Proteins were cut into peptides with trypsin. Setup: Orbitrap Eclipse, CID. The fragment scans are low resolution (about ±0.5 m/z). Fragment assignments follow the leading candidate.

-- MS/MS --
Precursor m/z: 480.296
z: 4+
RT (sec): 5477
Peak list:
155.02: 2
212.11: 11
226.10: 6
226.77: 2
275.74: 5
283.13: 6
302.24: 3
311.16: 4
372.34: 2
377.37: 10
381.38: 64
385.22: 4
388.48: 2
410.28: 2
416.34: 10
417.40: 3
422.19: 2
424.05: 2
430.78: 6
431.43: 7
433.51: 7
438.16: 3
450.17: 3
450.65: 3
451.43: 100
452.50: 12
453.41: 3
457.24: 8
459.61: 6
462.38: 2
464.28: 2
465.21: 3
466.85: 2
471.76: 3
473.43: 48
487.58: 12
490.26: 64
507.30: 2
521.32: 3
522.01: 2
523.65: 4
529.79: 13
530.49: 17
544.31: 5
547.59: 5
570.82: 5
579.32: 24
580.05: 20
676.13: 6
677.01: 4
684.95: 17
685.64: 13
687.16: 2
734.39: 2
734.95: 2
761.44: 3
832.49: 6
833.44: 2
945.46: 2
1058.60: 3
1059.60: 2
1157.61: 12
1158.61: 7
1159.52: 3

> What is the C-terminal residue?
Lysine, i.e. K.

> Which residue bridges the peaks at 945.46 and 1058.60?
The gap comes to 113.14. The residue that fits is leucine or isoleucine (L/I), residue mass 113.08.

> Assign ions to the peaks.
y(1) = 451.43 | y(5)(2+) = 381.38 | b(6)(2+) = 473.43 | b(8)(2+) = 579.32 | b(11)(2+) = 684.95 | b(7)(2+) = 529.79 | y(7)(2+) = 487.58 | b(8) = 1157.61 | y(1) isotope = 452.50 | b(8) isotope = 1158.61 | b(5) = 832.49 | y(6)(2+) = 430.78 | b(7) = 1058.60 | y(5) = 761.44 | b(5) isotope = 833.44 | y(11)(2+) = 687.16 | b(6) = 945.46 | b(7) isotope = 1059.60

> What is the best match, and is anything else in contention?
[+304.2071]-QIGDNLIVPGGVK[+304.2071]
Confidence in the match: 0.99
Alternatives: none in contention

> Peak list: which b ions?
b5, b6, b7, b8 and b11.

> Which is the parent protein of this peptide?
Dihydropyrimidinase-related protein 3 (Dpysl3, Q62188), residues 44 to 56.

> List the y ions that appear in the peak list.
y1, y5, y6, y7 and y11.

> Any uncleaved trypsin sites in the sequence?
Missed cleavages: none.